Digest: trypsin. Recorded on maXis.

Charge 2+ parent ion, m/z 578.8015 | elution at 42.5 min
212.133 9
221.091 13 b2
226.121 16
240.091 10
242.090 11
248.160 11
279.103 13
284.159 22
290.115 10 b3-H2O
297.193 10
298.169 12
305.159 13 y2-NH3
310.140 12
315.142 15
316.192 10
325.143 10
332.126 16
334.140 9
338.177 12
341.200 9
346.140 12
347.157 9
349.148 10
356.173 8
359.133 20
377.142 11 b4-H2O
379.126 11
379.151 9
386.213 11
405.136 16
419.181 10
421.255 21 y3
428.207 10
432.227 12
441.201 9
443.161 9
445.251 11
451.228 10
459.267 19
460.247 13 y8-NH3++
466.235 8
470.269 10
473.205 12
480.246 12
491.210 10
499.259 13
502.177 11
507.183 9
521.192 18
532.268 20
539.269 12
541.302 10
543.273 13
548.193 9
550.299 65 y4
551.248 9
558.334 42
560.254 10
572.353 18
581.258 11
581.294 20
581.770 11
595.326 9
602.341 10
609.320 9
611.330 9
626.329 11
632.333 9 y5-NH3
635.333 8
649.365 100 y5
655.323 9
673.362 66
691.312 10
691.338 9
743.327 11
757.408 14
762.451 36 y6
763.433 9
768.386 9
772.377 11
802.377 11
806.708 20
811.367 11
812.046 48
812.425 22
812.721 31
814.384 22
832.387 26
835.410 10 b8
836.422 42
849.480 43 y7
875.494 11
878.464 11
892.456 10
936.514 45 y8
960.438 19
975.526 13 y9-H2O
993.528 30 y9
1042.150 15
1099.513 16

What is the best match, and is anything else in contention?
{"YGSSIVEVFR": "high, 99%"}

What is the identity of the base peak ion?
The ion y5 accounts for m/z 649.365: the last 5 residues (VEVFR), charge 1+.

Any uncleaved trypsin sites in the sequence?
No site was missed.

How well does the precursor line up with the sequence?
The deviation from the calculated m/z of 578.8035 is -3.4 ppm.